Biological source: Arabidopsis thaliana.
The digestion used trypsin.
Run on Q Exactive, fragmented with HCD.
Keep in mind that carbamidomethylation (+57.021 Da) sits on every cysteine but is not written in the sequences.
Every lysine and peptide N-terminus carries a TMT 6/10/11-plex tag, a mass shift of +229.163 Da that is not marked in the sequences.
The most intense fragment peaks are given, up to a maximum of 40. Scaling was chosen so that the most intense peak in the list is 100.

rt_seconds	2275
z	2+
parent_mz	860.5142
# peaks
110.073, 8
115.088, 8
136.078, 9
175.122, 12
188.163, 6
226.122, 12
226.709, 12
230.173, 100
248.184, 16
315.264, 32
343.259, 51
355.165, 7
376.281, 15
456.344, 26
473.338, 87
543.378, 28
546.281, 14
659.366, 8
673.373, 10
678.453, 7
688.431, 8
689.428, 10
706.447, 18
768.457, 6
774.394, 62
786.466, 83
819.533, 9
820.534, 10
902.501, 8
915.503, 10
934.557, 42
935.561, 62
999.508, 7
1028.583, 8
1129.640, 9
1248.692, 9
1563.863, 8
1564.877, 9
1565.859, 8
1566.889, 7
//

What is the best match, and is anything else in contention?
ILSYLDPSEPK
Estimated confidence: 0.99
Lower-ranked matches: none in contention

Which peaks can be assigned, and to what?
imm Y 136.08 | whole tag 230.17 | a1 315.26 | b1 343.26 | y1 376.28 | b2 456.34 | y2 473.34 | b3 543.38 | a4 678.45 | b4-H2O 688.43 | b4 706.45 | y5-H2O 768.46 | y5 786.47 | b5 819.53 | b6 934.56

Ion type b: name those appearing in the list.
b1, b2, b3, b4, b5 and b6.